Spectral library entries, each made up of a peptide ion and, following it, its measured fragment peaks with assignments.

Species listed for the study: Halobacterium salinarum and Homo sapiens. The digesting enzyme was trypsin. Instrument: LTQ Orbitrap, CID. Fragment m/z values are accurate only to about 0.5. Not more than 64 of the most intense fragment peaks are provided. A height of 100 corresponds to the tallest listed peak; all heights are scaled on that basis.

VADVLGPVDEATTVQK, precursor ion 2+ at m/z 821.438
275.1 1
286.1 4 b3
339.1 2
357.1 2
374.1 2
385.0 3 b4
399.0 5
410.1 1
427.1 2
438.0 6
451.9 1
453.1 3
470.2 4 a5
475.2 4 y4
480.2 1
498.1 14 b5
509.2 2
510.1 1
527.1 2
537.2 4 b6-H2O
555.1 9 b6
555.6 1
572.9 1
576.2 5 y5
629.2 4
634.1 1
647.3 3 y6
678.7 4 y13++
736.2 4 y14++
737.2 1
738.2 2
739.1 1
751.3 3 b8
756.2 1
776.3 4 y7
787.4 1
793.9 2
794.5 2
802.4 2
803.3 6
811.2 1
811.8 4
812.5 2
866.2 2
891.4 7 y8
995.2 4 b10
1048.4 1
1066.3 5 b11
1087.4 54 y10
1104.2 2
1126.5 2
1143.8 1
1144.4 100 y11
1149.1 3
1154.6 1
1167.3 5 b12
1232.2 1
1250.5 2
1257.5 26 y12
1268.3 3 b13
1331.4 2
1349.4 4
1367.4 7 b14
1495.4 4 b15
Match probability: 99%

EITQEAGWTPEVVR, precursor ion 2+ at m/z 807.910
274.1 3 y2
373.1 3 y3
472.2 2
526.3 3
583.2 5 b5-H2O
599.3 58 y5
600.0 2
601.2 7 b5
605.3 4
627.4 2
635.3 2
636.2 4 y11++
654.0 7
655.2 2
658.2 2
672.1 11 b6
676.2 10
676.9 2
677.7 3
679.8 4
686.8 10 y12++
692.9 5
699.4 4
700.4 100 y6
708.3 12
711.1 9 b7-H2O
729.2 6 b7
733.4 2
740.2 2
741.3 2
741.9 2
742.5 7
785.7 2
789.3 11
789.9 23
798.8 10 parent-H2O++
868.3 3 y7-H2O
869.3 2
879.2 3
880.2 3
886.4 16 y7
887.1 3
897.1 17
897.6 3
898.2 6
903.5 2
915.3 50 b8
925.5 4
943.4 37 y8
983.0 2
988.1 2
998.3 14 b9-H2O
999.3 2
1014.4 21 y9
1015.7 4
1016.3 29 b9
1031.4 3
1141.1 2
1143.5 10 y10
1242.2 2
1341.3 8
1372.7 2
1422.5 2 b13-H2O
1440.4 8
Match probability: 99%

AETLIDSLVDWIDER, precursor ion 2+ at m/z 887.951
304.1 20 y2
419.1 26 y3
420.1 4 y3 M+1
510.2 4 b5-H2O
528.1 10 b5
532.3 26 y4
533.4 3 y4 M+1
597.1 4
643.2 11 b6
710.3 3
718.3 32 y5
719.4 8 y5 M+1
728.3 6 y12-H2O++
730.0 10 b7
730.7 3
757.0 7
807.2 6
809.2 4
811.1 4
815.1 6
825.3 17 b8-H2O
826.5 4
829.3 5
833.3 100 y6
834.4 29 y6 M+1
843.2 37 b8
844.0 11 b8 M+1
867.6 4
869.5 10
870.3 15
878.8 5 parent-H2O++
906.2 5
914.4 5
924.2 23 b9-H2O
925.3 5 b9-H2O M+1
932.4 71 y7
933.2 16 y7 M+1
942.2 58 b9
943.3 9 b9 M+1
1045.4 9 y8
1057.3 12 b10
1058.3 9 b10 M+1
1131.3 6
1132.3 11 y9
1133.1 9 y9 M+1
1144.5 3
1225.2 6
1226.4 4
1229.5 6 y10-H2O
1243.3 17 b11
1244.2 11 b11 M+1
1247.4 32 y10
1248.5 19 y10 M+1
1257.4 4
1338.6 8 b12-H2O
1339.5 5 b12-H2O M+1
1355.9 3
1356.4 28 b12
1357.3 12 b12 M+1
1360.4 12 y11
1361.5 6 y11 M+1
1471.5 10 b13
1472.5 6 b13 M+1
1600.6 4 b14
Match probability: 99%

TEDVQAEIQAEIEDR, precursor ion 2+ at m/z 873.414
290.2 12 y2
346.1 15 b3
360.1 10
417.1 7 a4
419.1 49 y3
427.2 6 b4-H2O
445.0 12 b4
532.2 58 y4
543.0 6
555.2 11 b5-H2O
557.3 6
573.2 12 b5
626.2 19 b6-H2O
643.3 11 y5-H2O
644.3 21 b6
656.3 6
661.2 47 y5
707.0 8
723.3 6
732.3 79 y6
740.2 6
741.2 8
755.2 32 b7-H2O
758.2 9 y13++
771.7 15
773.2 28 b7
789.5 6
806.7 14
807.4 17
812.3 7
828.0 6
833.6 6
838.3 7
840.1 7
842.3 15 y7-H2O
843.3 10
850.4 7
854.2 14
855.2 29
856.1 10
860.4 100 y7
863.6 7
886.2 17
973.4 94 y8
996.5 10 b9-H2O
1014.2 24
1067.4 11 b10-H2O
1085.2 36
1102.5 79 y9
1127.3 20
1128.4 7
1173.5 93 y10
1196.4 18 b11-H2O
1214.2 45
1283.4 8
1284.5 8
1301.5 70 y11
1309.3 9
1327.3 46
1400.7 9 y12
1413.4 8
1456.5 16 b13
1515.6 7 y13
1571.5 11
Match probability: 99%

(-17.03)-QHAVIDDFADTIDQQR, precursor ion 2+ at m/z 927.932
320.1 25 b3
391.1 24 a4
413.1 5 y3-H2O
419.1 43 b4
431.2 28 y3
532.1 23 b5
546.2 53 y4
585.2 7
647.2 21 b6
659.3 19 y5
697.3 6
760.3 67 y6
761.5 5 y6 M+1
762.2 34 b7
796.3 16
797.3 5
810.3 6
857.4 6 y7-H2O
875.3 58 y7
881.3 17 a8
883.4 6
909.2 41 b8
909.8 11
910.3 18
911.2 5
915.1 4
919.0 10 parent-H2O++
946.4 45 y8
947.4 5 y8 M+1
980.3 37 b9
987.6 5
1093.4 46 y9
1094.2 8
1095.3 44 b10
1096.5 5 b10 M+1
1120.2 5
1177.9 4
1178.4 13 b11-H2O
1190.5 5 y10-H2O
1196.3 14 b11
1207.9 4
1208.5 45 y10
1209.6 5 y10 M+1
1276.9 4
1278.0 4
1281.6 5
1291.3 51
1292.5 6
1305.7 6
1309.3 11
1316.9 5
1317.5 6
1323.4 100 y11
1324.3 21 y11 M+1
1406.3 4
1418.5 9 y12-H2O
1424.4 41 b13
1425.5 6 b13 M+1
1436.6 79 y12
1437.6 11 y12 M+1
1535.5 13 y13 or b14-NH3
1552.5 13 b14
1606.7 8 y14
1680.6 13 b15
Match probability: 99%